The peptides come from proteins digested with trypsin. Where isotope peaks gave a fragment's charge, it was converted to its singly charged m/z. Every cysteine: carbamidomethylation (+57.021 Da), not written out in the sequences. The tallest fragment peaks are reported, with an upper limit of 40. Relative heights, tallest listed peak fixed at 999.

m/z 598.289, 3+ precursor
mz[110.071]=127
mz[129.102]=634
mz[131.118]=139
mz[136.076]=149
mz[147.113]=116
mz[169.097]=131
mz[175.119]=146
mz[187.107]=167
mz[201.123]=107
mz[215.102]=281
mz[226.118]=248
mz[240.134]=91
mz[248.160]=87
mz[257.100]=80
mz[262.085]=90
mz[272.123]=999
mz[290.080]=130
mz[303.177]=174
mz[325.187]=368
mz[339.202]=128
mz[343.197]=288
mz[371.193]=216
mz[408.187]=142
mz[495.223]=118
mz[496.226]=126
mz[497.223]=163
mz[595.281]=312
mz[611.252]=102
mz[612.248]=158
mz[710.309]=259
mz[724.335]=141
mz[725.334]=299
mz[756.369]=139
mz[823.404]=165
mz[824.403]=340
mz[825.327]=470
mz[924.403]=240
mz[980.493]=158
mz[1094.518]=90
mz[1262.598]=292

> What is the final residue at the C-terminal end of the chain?
The residue is arginine (R).

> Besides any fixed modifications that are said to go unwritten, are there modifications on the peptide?
Yes (deamidation on N9).

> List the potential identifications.
ICEKPQIVN[Deamidated]DYEAGR (confident)

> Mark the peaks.
175.119 is y1, 303.177 is y3, 595.281 is y5, 710.309 is y6, 924.403 is y8, 1262.598 is y11, 756.369 is b6, 339.202 is internal PQI, 136.076 is immonium Y

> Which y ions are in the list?
y1, y3, y5, y6, y8 and y11.

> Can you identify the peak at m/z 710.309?
The annotation at m/z 710.309 is y6, which stands for the last 6 residues (DYEAGR), charge 1+.

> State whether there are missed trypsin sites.
No missed cleavages.